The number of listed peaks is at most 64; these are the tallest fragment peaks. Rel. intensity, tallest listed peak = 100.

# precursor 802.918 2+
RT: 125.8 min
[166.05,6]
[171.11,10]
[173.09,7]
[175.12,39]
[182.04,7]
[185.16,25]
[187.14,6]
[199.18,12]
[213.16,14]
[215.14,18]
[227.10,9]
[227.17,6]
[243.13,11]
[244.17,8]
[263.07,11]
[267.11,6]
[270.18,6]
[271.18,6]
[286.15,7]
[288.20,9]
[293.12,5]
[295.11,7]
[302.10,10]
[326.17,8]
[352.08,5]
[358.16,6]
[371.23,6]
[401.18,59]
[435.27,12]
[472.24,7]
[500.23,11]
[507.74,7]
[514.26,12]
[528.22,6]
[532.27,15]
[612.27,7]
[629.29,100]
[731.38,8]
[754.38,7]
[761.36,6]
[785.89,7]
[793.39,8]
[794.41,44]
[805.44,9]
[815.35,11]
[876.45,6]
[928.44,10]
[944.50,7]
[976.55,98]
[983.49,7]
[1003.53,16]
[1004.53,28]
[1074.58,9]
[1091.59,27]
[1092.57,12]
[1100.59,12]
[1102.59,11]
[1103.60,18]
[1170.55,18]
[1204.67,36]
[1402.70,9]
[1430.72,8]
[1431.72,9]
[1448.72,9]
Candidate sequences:
1. REDIN(+0.98)GELIEFIR (prob. 99%)
Explained intensity: 61%
Bond coverage: 10 of 12
Organism: Aquifex aeolicus
Order not shown by the fragments: G6-E7, I9-E10
Assignments:
175.12: y1
199.18: internal-LI-28
215.14: internal-EL-28
227.17: internal-LI
243.13: internal-EL
271.18: y2-17
286.15: b2
288.20: y2
302.10: internal-N(+0.98)GE
358.16: internal-EDI
401.18: b3
435.27: y3
514.26: b4
612.27: b5-17
629.29: b5
794.41: precursor-17^2
815.35: b7
928.44: b8
976.55: y8
1091.59: y9
1170.55: b10
1204.67: y10
1430.72: b12
1431.72: y12-17
1448.72: y12

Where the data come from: The sample is from Aquifex aeolicus. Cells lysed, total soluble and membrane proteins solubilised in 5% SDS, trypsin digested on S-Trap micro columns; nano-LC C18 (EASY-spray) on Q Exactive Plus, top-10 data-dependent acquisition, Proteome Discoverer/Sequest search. Sample details: strain: VF5; material: cells; medium: SME mineral medium with thiosulfate under H2/CO2; time: late exponential phase; extract: total protein extract (5% SDS), S-Trap digestion. Proteolysis: trypsin. Fragmentation mode: HCD.